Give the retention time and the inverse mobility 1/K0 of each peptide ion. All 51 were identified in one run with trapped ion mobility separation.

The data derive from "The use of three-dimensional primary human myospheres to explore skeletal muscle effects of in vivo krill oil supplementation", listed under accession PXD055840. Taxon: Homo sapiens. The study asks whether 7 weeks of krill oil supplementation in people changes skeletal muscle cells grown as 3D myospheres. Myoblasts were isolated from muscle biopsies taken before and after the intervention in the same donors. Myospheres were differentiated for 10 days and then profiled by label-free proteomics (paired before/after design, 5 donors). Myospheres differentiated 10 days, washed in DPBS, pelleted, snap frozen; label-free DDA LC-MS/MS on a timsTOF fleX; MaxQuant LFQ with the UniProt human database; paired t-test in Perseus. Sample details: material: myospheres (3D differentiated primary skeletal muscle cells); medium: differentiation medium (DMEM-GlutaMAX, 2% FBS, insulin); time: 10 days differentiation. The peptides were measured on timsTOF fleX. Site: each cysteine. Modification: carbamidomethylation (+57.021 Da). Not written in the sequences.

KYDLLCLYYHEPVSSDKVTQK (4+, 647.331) RT 26.5 min; 1/K0 = 0.884
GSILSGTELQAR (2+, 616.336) RT 30.8 min; 1/K0 = 0.902
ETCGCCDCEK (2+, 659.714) RT 4.6 min; 1/K0 = 0.871
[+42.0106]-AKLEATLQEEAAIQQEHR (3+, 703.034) RT 25.3 min; 1/K0 = 0.936
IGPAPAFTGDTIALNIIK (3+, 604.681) RT 38.6 min; 1/K0 = 0.860
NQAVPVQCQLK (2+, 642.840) RT 15.2 min; 1/K0 = 0.898
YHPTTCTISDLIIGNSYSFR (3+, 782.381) RT 34.7 min; 1/K0 = 0.910
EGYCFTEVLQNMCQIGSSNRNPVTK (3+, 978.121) RT 35.8 min; 1/K0 = 1.120
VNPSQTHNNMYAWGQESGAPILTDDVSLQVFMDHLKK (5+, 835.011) RT 37.9 min; 1/K0 = 0.996
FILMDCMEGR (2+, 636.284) RT 31.6 min; 1/K0 = 0.910
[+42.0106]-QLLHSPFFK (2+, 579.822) RT 18.8 min; 1/K0 = 0.891
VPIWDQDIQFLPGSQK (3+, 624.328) RT 37.2 min; 1/K0 = 0.856
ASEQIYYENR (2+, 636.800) RT 14.1 min; 1/K0 = 0.884
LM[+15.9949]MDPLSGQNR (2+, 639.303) RT 21.6 min; 1/K0 = 0.897
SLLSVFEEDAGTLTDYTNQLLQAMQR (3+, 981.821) RT 42.2 min; 1/K0 = 1.058
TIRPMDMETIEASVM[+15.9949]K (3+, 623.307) RT 28.7 min; 1/K0 = 0.875
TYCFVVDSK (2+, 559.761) RT 22.1 min; 1/K0 = 0.855
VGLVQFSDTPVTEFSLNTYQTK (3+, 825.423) RT 38.0 min; 1/K0 = 1.032
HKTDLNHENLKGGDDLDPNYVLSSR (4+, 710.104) RT 19.8 min; 1/K0 = 0.897
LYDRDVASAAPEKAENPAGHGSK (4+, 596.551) RT 10.8 min; 1/K0 = 0.858
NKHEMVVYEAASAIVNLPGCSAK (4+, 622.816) RT 31.8 min; 1/K0 = 0.916
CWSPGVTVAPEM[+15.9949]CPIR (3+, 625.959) RT 27.2 min; 1/K0 = 0.914
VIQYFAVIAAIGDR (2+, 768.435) RT 41.3 min; 1/K0 = 1.087
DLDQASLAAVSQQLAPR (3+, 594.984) RT 34.3 min; 1/K0 = 0.885
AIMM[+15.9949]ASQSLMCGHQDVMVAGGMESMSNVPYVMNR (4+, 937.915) RT 34.6 min; 1/K0 = 1.099
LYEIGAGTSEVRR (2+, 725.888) RT 16.9 min; 1/K0 = 1.028
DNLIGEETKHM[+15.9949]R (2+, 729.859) RT 20.6 min; 1/K0 = 0.988
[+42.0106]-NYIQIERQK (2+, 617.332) RT 20.2 min; 1/K0 = 0.902
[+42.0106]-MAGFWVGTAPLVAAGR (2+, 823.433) RT 31.9 min; 1/K0 = 1.051
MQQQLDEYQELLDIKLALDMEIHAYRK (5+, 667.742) RT 39.8 min; 1/K0 = 0.859
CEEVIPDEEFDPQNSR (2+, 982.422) RT 26.0 min; 1/K0 = 1.082
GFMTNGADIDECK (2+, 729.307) RT 20.7 min; 1/K0 = 0.975
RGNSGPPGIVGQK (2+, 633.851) RT 9.2 min; 1/K0 = 0.869
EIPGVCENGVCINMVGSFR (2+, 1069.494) RT 34.5 min; 1/K0 = 1.148
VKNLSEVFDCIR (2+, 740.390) RT 28.8 min; 1/K0 = 0.985
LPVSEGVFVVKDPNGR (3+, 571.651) RT 26.0 min; 1/K0 = 0.857
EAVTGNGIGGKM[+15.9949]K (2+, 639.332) RT 19.8 min; 1/K0 = 0.940
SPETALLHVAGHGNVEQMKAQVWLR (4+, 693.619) RT 38.9 min; 1/K0 = 0.901
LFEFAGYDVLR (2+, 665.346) RT 37.2 min; 1/K0 = 0.938
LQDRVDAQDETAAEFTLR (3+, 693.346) RT 24.8 min; 1/K0 = 0.860
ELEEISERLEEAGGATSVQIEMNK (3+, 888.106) RT 32.2 min; 1/K0 = 1.097
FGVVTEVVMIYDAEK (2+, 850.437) RT 40.8 min; 1/K0 = 1.055
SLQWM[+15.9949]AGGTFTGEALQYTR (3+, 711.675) RT 33.3 min; 1/K0 = 0.978
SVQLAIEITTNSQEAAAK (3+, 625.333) RT 29.5 min; 1/K0 = 0.864
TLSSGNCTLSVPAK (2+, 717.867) RT 21.7 min; 1/K0 = 0.958
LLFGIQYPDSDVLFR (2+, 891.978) RT 41.7 min; 1/K0 = 1.115
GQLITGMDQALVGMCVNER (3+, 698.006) RT 34.8 min; 1/K0 = 0.929
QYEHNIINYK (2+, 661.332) RT 14.6 min; 1/K0 = 0.942
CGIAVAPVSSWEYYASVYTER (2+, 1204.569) RT 39.9 min; 1/K0 = 1.257
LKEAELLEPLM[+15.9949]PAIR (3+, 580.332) RT 30.9 min; 1/K0 = 0.877
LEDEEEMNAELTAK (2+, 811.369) RT 21.2 min; 1/K0 = 1.011